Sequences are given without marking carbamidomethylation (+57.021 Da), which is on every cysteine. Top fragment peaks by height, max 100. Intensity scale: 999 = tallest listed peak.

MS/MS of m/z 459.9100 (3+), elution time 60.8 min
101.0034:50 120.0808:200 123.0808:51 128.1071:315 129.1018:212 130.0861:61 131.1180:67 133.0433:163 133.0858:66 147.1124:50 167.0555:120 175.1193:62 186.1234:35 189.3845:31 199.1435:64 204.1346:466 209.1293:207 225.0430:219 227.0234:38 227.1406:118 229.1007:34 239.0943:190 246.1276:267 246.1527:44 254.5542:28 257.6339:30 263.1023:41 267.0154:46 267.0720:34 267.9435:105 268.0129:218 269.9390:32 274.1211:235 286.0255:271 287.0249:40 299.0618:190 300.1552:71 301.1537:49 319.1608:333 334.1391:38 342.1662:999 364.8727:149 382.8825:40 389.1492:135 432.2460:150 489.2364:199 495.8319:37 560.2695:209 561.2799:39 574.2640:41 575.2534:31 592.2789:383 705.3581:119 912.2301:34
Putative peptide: [Acetyl]-LADFALLCLDGK
ID confidence: 99%
PTMs: acetylation on the N-terminus | Formula: C62H100N14O19S | Precursor mass error: +5.2 ppm | Share of listed intensity explained: 69% | Protein's organism: Homo sapiens | Measured neutral mass: 1376.708 Da | Order taken from the database: L1-A2
Ion assignments:
120.0808 imm(F)
128.1071 a1
129.1018 y1-H2O
130.0861 y1-NH3
133.0433 imm(C(cam))
147.1124 y1
186.1234 y2-H2O
199.1435 a2
204.1346 y2
209.1293 b2-H2O
227.1406 b2
246.1276 LC-CO internal
263.1023 DF internal
274.1211 LC internal
301.1537 y3-H2O
319.1608 y3
334.1391 ADF internal
342.1662 b3
389.1492 CLD internal
432.2460 y4
489.2364 b4
560.2695 b5
574.2640 y5-H2O
575.2534 y5-NH3
592.2789 y5
705.3581 y6

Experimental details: Sample: Homo sapiens. Conditions of this sample: material: ejaculated spermatozoa. The protease here was trypsin. The method of fragmentation was HCD.